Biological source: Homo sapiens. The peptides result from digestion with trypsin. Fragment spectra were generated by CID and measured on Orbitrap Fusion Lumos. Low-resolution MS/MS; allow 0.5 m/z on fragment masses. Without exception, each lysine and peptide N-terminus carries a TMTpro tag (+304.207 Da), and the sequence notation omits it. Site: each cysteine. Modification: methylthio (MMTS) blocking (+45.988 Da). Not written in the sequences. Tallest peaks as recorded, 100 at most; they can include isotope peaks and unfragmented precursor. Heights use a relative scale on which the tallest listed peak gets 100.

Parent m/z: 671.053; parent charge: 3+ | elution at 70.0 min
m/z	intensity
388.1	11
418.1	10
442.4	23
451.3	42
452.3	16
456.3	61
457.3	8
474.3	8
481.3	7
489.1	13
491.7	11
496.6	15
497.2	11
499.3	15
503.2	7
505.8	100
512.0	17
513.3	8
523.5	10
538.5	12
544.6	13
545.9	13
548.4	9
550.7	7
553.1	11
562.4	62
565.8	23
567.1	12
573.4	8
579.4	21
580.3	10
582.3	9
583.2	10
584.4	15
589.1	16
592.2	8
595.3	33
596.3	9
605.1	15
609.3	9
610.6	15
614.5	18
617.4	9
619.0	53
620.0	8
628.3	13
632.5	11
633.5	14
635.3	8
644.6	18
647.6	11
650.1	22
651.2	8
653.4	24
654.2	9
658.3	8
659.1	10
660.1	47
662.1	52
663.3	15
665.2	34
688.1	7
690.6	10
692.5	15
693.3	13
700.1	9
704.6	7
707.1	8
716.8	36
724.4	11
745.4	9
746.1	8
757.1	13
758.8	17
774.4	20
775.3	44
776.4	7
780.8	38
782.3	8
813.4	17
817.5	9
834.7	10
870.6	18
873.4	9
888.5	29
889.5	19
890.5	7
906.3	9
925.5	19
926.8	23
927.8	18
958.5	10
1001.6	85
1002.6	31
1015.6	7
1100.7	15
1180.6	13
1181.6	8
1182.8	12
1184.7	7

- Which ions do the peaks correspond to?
  499.3 = y(4), 628.3 = y(5), 775.3 = y(6), 888.5 = y(7), 1001.6 = y(8), 1100.7 = y(9), 550.7 = y(9)++, 451.3 = y(11)+++, 774.4 = b(5), 456.3 = b(6)++, 505.8 = b(7)++, 562.4 = b(8)++, 619.0 = b(9)++, 692.5 = b(10)++, 757.1 = b(11)++, 813.4 = b(12)++, 870.6 = b(13)++, 481.3 = y(4)-H2O, 665.2 = precursor-H2O+++, 776.4 = y(6) 13C, 889.5 = y(7) 13C, 1002.6 = y(8) 13C

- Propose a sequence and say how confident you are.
  QAGVNHVLIFELNPR
How sure: secure

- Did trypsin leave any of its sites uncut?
  No site was missed.